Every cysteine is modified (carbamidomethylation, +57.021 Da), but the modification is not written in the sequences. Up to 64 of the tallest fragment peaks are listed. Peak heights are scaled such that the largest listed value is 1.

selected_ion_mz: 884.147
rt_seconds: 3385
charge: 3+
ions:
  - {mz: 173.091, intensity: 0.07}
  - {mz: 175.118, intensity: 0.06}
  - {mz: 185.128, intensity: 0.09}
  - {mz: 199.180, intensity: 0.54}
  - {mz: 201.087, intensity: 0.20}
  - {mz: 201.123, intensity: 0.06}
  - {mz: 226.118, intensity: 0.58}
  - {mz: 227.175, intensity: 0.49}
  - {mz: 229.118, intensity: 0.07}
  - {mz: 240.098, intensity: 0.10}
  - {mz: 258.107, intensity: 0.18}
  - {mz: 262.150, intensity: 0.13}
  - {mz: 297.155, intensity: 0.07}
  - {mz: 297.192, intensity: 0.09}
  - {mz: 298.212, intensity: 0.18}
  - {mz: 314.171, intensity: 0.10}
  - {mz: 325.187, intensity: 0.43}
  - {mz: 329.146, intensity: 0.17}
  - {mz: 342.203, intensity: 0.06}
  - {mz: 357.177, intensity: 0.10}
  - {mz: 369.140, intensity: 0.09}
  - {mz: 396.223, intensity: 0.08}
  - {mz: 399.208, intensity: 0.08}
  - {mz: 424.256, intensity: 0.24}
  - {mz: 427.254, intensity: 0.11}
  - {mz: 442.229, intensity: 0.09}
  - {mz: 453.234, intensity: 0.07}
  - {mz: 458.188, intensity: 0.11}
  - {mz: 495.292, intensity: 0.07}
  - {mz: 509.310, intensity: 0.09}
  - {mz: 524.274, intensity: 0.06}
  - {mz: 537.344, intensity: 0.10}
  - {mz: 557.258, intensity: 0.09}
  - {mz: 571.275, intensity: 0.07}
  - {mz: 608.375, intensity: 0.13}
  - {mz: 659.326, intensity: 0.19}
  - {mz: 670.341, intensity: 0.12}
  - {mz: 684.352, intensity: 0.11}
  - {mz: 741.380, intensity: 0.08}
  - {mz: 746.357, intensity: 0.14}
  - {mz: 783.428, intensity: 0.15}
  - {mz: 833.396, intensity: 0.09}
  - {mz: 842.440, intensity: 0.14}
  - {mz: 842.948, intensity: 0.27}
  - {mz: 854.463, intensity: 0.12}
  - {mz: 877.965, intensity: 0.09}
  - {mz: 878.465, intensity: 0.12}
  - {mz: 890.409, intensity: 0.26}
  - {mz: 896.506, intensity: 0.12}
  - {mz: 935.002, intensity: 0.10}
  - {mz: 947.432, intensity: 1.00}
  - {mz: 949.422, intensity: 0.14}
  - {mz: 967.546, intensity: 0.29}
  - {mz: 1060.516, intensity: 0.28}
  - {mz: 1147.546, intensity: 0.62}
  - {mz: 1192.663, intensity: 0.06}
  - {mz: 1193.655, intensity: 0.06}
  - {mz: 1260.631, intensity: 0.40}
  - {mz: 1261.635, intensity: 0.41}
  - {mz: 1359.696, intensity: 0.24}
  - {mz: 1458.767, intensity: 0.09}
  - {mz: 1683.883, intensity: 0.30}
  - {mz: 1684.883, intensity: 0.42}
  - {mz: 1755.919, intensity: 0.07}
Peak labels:
y1 +R 175.12
y2 +S 262.15
y3 +H 399.21
y5 +PY 659.33
y6 +S 746.36
y7 +S 833.40
y8 +G 890.41
y9 +G 947.43
y10 +L 1060.52
y11 +S 1147.55
y12 +L 1260.63
y13 +V 1359.70
y14 +V 1458.77
y16 +PQ 1683.88
y16++ 842.44
y17++ +A 877.97
b2 +LL 227.18
b3 +A 298.21
b4 +E 427.25
b6 +QE 684.35
b7 +V 783.43
b8 +L 896.51
b9 +A 967.55
b11 +PQ 1192.66
a2 199.18
prec-NH3+++ 878.47
int AE-CO 173.09
int LA 185.13
int AE 201.09
int LS 201.12
int PQ 226.12
int EV 229.12
int EQ-H2O 240.10
int EQ 258.11
int APQ 297.16
int LAE 314.17
int PQV 325.19
int AEQ 329.15
int EVL 342.20
int QEV 357.18
int APQV 396.22
int PQVV 424.26
int LAEQ 442.23
int AEQE 458.19
y16++ M+1 842.95
y12 M+1 1261.64
y16 M+1 1684.88
Peptide: LLAEQEVLAPQVVLSLGGSSPYHSR
Confidence: confident, 99%
Other possibilities: none found
Mods: none | Monoisotopic mass: 2649.4126 Da | Bonds covered: 20 of 24 | From protein: Lysosomal alpha-mannosidase (Man2b1, O09159) | Neutral mass: 2649.419 Da

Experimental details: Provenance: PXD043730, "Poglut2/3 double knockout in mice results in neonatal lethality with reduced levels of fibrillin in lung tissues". Species: Mus musculus. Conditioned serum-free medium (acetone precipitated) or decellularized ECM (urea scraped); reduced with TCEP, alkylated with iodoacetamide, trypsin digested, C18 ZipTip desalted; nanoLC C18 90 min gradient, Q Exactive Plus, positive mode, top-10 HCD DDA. Proteins were proteolysed with trypsin. The peptide ions were fragmented by HCD.